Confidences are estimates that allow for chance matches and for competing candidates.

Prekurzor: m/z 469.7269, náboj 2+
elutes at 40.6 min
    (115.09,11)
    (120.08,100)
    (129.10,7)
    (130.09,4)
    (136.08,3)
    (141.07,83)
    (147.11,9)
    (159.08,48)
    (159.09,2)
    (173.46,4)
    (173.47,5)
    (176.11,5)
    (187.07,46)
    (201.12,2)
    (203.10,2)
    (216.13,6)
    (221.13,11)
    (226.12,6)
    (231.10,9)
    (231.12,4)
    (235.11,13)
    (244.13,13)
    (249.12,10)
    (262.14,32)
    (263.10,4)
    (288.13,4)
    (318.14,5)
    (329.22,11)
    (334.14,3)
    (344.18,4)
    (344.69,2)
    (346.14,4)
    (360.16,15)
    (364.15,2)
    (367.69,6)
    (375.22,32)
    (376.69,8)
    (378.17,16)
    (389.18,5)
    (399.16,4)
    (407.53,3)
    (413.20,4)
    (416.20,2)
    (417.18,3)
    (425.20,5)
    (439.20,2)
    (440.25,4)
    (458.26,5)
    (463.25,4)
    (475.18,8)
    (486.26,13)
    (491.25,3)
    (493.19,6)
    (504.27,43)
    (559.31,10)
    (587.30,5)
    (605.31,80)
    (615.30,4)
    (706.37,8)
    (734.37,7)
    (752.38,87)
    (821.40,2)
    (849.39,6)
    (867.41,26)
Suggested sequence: ADFTEIS[Formyl]K
Confidence: 90%
PTMs: formylation on S7 | Intensity explained: 75% | Backbone bonds with an ion: 7 of 7 | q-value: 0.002 | Neutral mass: 937.439 Da
Annotation:
imm F 120.08
y_1-H2O 129.10
y_1-NH3 130.09
y_1 147.11
a_2 159.08
b_2 187.07
internal-TE-CO 203.10
internal-FT-CO 221.13
internal-TE 231.10
internal-DF-CO 235.11
y_2-H2O 244.13
internal-FT 249.12
y_2 262.14
internal-DF 263.10
b_3 334.14
internal-TEI 344.18
internal-DFT-H2O 346.14
internal-FTE-H2O 360.16
internal-DFT 364.15
y_6-H2O++ 367.69
y_3 375.22
y_6++ 376.69
internal-FTE 378.17
b_4-H2O 417.18
y_7-H2O++ 425.20
y_4-H2O 486.26
internal-DFTE 493.19
y_4 504.27
y_5-H2O 587.30
y_5 605.31
y_6-H2O 734.37
y_6 752.38
y_7-H2O 849.39
y_7 867.41

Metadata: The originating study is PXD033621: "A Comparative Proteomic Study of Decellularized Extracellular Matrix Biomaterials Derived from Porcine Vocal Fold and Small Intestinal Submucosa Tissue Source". This one is from Sus scrofa. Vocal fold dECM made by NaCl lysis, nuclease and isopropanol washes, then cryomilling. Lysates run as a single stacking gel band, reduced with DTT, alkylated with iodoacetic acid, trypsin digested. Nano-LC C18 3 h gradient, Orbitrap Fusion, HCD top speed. Conditions of this sample: material: small intestinal submucosa; treatment: decellularized (commercial). Digested with trypsin. The mass spectrometer was Orbitrap Fusion.